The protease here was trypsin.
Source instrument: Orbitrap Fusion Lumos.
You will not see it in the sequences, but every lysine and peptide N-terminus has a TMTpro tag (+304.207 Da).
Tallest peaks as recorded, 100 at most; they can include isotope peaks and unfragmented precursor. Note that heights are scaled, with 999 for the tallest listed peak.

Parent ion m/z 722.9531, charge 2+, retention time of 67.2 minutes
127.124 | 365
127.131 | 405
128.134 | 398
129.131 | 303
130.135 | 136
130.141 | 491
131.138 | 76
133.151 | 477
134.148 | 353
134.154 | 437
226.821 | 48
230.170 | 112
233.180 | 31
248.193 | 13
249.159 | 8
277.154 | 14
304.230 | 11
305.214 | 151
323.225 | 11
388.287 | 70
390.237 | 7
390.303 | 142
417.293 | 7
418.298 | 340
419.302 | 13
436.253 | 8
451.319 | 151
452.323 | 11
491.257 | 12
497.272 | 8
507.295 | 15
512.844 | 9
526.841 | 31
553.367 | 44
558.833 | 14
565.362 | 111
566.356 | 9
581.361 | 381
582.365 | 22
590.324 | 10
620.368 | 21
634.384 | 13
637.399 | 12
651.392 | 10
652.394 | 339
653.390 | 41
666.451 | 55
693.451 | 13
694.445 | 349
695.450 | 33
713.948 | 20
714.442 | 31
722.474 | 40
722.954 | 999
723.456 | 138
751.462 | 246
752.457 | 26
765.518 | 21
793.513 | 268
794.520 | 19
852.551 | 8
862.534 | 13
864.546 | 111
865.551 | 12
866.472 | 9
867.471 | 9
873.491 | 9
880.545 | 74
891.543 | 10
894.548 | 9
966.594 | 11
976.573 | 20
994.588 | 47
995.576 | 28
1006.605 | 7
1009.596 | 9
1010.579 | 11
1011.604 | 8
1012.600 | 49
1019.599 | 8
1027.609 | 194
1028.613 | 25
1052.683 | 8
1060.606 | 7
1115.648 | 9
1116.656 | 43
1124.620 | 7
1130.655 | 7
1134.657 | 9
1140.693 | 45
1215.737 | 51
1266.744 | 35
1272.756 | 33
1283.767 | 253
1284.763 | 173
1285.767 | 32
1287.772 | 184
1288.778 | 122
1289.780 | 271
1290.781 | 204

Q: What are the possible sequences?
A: LYIVSNK 99%

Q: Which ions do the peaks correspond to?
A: {"127.124": "reporter", "127.131": "reporter", "128.134": "reporter", "129.131": "reporter", "130.135": "reporter", "130.141": "reporter", "131.138": "reporter", "133.151": "reporter", "134.148": "reporter", "134.154": "reporter", "249.159": "internal-YI-CO", "277.154": "internal-YI", "305.214": "whole tag", "390.303": "a1", "418.298": "b1", "419.302": "b1 iso1", "451.319": "y1", "452.323": "y1 iso1", "553.367": "a2", "565.362": "y2", "581.361": "b2", "582.365": "b2 iso1", "634.384": "y3-H2O", "652.394": "y3", "666.451": "a3", "694.445": "b3", "695.450": "b3 iso1", "713.948": "precursor-H2O++", "714.442": "precursor-NH3++", "722.954": "precursor++", "723.456": "precursor++ iso1", "751.462": "y4", "765.518": "a4", "793.513": "b4", "794.520": "b4 iso1", "852.551": "a5", "862.534": "b5-H2O", "864.546": "y5", "865.551": "y5 iso1", "880.545": "b5", "966.594": "a6", "976.573": "b6-H2O", "994.588": "b6", "1009.596": "y6-H2O", "1010.579": "y6-NH3", "1027.609": "y6", "1028.613": "y6 iso1"}

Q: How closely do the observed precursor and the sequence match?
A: Using the theoretical m/z of 722.9546, one obtains an error of -2.1 ppm.

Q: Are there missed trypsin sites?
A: No site was missed.

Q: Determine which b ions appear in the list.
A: b1, b2, b3, b4, b5 and b6.